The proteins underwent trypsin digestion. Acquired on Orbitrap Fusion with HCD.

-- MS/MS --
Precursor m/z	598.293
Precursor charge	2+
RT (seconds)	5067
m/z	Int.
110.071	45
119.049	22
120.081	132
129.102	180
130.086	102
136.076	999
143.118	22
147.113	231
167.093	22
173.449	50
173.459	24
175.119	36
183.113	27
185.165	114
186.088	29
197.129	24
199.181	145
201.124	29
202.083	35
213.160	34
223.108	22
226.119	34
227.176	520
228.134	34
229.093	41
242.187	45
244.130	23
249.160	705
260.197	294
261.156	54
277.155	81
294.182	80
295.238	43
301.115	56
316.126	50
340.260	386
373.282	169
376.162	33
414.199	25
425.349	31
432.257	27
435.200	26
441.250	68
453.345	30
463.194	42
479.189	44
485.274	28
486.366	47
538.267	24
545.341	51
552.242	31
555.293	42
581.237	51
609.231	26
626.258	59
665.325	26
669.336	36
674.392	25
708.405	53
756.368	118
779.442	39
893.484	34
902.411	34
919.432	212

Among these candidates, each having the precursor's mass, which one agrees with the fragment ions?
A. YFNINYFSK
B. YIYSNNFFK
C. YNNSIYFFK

YIYSNNFFK, labeled B.

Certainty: confident, 99%
Marked peaks: y(1) +K (147.11); y(2) +F (294.18); y(3) +F (441.25); y(4) +N (555.29); y(5) +N (669.34); y(6) +S (756.37); y(7) +Y (919.43); b(2) +YI (277.16); b(7) (902.41); y(1)-H2O (129.10); y(1)-NH3 (130.09); y(4)-NH3 (538.27); a(2) (249.16); internal-SN (202.08); internal-NN (229.09); internal-SNN (316.13); internal-NNF (376.16); internal-SNNF (463.19); internal-YSNN (479.19); immonium F (120.08); immonium Y (136.08)